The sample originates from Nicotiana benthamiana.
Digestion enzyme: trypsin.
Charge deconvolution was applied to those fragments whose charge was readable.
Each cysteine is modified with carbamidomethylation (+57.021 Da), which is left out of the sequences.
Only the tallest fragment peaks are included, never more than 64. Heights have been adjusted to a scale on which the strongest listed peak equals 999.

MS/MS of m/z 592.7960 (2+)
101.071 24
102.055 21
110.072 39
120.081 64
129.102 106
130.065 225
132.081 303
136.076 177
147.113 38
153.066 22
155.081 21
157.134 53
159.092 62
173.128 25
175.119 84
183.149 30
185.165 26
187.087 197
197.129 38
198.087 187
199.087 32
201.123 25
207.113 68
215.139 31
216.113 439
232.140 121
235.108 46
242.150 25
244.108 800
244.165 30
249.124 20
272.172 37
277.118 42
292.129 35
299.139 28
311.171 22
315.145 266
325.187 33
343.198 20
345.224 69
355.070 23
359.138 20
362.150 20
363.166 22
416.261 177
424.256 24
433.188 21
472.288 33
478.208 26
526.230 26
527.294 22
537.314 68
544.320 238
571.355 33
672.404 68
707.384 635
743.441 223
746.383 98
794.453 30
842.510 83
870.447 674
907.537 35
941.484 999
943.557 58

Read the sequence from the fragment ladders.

The precursor m/z of 592.7960 at charge 2+ translates to a neutral mass of 1183.577 Da.

With water plus a proton (19.018) as the starting point, the y ladder from the C-terminus reads:
y1 175.119: +156.101 = R
y2 232.140: +57.021 = G
y3 345.224: +113.084 = L/I
y4 416.261: +71.037 = A
y5 544.320: +128.059 = Q
y6 707.384: +163.064 = Y
y7 870.447: +163.063 = Y
y8 941.484: +71.037 = A
Last y ion to whole peptide (MH+): 243.10 = a gap, perhaps D + Q, or E + N, or G + W

We read the b series from the N-terminus, starting from a proton (1.007):
b2 244.108: +243.101 = a gap, perhaps D + Q, or E + N, or G + W
b3 315.145: +71.037 = A
b4 478.208: +163.063 = Y

Reading, N- to C-terminus: [243.101 Da]AYYQALGR (unresolved stretches are given as masses). Mass does not tell L from I, so L stands for either.

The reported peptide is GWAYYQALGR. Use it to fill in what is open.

243.101: GW, 243.101 by calculation
Total: 1183.577 Da calculated, 1183.577 Da from the precursor.

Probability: 99%
Identified fragments: imm(Q) = 101.071 | imm(Y) = 136.076 | imm(W) = 159.092 | y1 = 175.119 | internal AY-CO = 207.113 | a2 = 216.113 | y2 = 232.140 | internal AY = 235.108 | internal ALG = 242.150 | b2 = 244.108 | internal YQ = 292.129 | b3 = 315.145 | y3 = 345.224 | internal YQA = 363.166 | y4 = 416.261 | b4 = 478.208 | internal AYYQ = 526.230 | y5-NH3 = 527.294 | y5 = 544.320 | y6 = 707.384 | y7 = 870.447 | y8 = 941.484